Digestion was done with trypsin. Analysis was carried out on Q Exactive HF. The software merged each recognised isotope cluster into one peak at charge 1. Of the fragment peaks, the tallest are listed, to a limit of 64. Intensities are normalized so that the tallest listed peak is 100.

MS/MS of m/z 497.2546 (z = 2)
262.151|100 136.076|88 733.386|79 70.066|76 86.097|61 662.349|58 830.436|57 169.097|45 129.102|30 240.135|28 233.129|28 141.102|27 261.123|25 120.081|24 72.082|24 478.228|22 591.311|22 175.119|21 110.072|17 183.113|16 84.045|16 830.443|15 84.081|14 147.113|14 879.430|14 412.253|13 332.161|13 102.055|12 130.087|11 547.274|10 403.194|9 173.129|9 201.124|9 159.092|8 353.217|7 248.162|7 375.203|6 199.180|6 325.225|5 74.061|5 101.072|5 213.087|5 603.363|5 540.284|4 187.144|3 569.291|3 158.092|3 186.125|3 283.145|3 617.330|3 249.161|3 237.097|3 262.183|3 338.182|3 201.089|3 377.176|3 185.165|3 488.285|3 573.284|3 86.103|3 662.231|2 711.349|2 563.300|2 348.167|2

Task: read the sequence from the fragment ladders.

The precursor's neutral mass is 992.495 Da, given m/z 497.2546 and charge 2+.

Take water plus a proton (19.018) as the start and read the y series from the C-terminus:
y1 175.119: +156.101 = R
y2 262.151: +87.032 = S
y3 377.176: +115.025 = D
y4 478.228: +101.052 = T
y5 591.311: +113.083 = L/I
y6 662.349: +71.038 = A
y7 733.386: +71.037 = A
y8 830.436: +97.050 = P
Taking the last y ion from MH+ leaves 163.07 = Y

b series read N-terminus first; origin at a proton (1.007):
b2 261.123: +260.116 = a gap that may be L/I + M(+15.99), or P + Y (this step gives no order)
b3 332.161: +71.038 = A
b4 403.194: +71.033 = A
b6 617.330: +214.136 = a gap that may be L/I + T (this step gives no order)
Step from the final b ion to the whole peptide (MH+ - H2O): 358.16 = a gap, not read here

The peptide assignment is YPAAITDSR, for which the calculated mass is 992.493 Da. Telling L from I takes more than these masses.

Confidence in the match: 99%
Fragment ions:
175.119 → y1 +R
262.151 → y2 +S
377.176 → y3 +D
478.228 → y4 +T
591.311 → y5 +I
662.349 → y6 +A
733.386 → y7 +A
830.436 → y8 +P
261.123 → b2 +YP
332.161 → b3 +A
403.194 → b4 +A
617.330 → b6 +IT
158.092 → y1-NH3
233.129 → a2
375.203 → a4
141.102 → int PA-CO
169.097 → int PA
240.135 → int PAA
353.217 → int PAAI
569.291 → int PAAITD
70.066 → immonium P
74.061 → immonium T
86.097 → immonium L/I
136.076 → immonium Y